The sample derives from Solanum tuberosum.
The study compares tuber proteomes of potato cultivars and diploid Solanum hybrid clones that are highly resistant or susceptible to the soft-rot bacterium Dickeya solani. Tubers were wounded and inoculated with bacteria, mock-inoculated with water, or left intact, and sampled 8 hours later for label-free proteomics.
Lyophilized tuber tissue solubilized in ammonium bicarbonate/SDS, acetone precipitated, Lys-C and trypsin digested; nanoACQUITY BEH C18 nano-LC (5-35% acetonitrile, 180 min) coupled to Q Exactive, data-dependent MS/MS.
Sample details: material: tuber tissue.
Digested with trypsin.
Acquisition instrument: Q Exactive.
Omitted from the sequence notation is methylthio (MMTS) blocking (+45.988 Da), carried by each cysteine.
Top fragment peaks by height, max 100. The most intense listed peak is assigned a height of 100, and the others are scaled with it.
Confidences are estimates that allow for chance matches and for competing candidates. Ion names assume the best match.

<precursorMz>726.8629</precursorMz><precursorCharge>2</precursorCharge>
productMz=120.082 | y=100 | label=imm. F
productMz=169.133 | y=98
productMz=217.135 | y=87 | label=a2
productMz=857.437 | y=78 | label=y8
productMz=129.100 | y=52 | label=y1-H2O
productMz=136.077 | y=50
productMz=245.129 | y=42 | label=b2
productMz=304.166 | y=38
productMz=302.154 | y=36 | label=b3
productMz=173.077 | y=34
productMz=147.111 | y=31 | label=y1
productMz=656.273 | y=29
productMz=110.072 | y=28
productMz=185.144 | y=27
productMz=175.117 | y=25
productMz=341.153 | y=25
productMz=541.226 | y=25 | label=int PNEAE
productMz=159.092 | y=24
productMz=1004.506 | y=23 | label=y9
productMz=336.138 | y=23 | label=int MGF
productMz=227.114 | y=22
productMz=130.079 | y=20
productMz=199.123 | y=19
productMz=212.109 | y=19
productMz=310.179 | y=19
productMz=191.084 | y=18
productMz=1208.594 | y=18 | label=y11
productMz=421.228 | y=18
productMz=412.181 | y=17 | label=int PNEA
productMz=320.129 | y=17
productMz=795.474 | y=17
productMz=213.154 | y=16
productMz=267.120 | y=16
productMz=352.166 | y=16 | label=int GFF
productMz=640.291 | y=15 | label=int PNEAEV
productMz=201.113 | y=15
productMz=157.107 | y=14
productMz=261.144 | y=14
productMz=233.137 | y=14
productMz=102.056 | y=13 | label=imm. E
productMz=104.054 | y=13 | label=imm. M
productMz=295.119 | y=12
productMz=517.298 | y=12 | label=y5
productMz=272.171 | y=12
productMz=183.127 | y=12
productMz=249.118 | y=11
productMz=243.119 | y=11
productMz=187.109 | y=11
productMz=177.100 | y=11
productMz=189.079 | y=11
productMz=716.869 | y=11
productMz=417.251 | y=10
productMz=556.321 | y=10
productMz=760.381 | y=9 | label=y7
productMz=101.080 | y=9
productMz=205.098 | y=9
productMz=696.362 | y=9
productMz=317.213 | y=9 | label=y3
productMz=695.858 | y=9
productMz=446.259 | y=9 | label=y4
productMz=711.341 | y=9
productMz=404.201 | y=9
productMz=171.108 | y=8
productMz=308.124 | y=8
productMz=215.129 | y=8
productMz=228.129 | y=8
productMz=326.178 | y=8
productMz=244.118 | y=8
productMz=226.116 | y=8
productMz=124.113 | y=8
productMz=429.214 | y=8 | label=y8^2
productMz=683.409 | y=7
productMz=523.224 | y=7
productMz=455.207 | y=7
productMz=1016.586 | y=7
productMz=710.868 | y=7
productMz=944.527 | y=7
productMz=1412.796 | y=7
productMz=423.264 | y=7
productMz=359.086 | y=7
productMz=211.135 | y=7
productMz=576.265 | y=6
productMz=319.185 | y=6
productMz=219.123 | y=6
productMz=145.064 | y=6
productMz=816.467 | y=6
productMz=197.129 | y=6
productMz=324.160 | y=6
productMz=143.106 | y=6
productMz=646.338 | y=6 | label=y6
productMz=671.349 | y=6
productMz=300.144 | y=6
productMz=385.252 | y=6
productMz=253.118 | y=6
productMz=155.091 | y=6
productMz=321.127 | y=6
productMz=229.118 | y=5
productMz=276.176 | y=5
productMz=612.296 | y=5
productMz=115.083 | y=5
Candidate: LMGFFPNEAEVAK, probability 0.99
Modified residues: none | Elemental formula: C67H101N15O19S | Theoretical neutral mass: 1451.7119 Da | Mass error: -0.4 ppm | Explained intensity: 38% | Cleavages seen: 10 of 12 | Observed mass: 1451.711 Da